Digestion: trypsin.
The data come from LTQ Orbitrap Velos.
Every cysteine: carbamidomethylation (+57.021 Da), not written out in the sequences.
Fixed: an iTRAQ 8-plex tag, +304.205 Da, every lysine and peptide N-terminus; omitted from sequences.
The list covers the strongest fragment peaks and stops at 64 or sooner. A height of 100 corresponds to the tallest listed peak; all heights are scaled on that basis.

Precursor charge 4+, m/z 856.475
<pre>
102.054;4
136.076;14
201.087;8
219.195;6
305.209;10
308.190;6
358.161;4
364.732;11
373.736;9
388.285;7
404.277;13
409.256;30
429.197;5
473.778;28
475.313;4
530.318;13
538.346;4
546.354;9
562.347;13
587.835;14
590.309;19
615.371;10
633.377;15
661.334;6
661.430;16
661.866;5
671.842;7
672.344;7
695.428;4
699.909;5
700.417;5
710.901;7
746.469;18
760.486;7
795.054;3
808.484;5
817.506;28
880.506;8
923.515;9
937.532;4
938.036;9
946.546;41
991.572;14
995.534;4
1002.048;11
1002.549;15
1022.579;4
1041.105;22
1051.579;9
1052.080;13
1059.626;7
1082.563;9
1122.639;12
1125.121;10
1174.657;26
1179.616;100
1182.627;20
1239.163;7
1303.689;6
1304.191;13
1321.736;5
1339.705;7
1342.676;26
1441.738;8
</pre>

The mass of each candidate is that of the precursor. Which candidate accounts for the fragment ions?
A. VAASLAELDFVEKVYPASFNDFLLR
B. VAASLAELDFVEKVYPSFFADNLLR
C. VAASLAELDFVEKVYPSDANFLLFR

VAASLAELDFVEKVYPSDANFLLFR, choice C. Matched b and y ions: 26 for A, 27 for B and 29 for C.

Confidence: very high
Marked peaks: 102.054 = imm E, 136.076 = imm Y, 201.087 = int AE, 305.209 = whole tag, 358.161 = int ELD, 404.277 = b1, 429.197 = int AELD, 475.313 = b2, 546.354 = b3, 562.347 = int EK, 590.309 = y10 2+, 615.371 = b4-H2O, 633.377 = b4, 671.842 = y11 2+, 672.344 = y11 2+ isotope, 695.428 = y5, 746.469 = b5, 760.486 = int VEKV, 808.484 = int FVEK, 817.506 = b6, 880.506 = y7, 937.532 = y13 2+, 946.546 = b7, 991.572 = b13 2+, 995.534 = y8, 1002.048 = y14 2+, 1002.549 = y14 2+ isotope, 1041.105 = b14 2+, 1051.579 = y15 2+, 1052.080 = y15 2+ isotope, 1059.626 = b8, 1082.563 = y9, 1122.639 = b15 2+, 1125.121 = y16 2+, 1174.657 = b9, 1179.616 = y10, 1182.627 = y17 2+, 1239.163 = y18 2+, 1303.689 = y19 2+, 1304.191 = y19 2+ isotope, 1321.736 = b10, 1342.676 = y11, 1441.738 = y12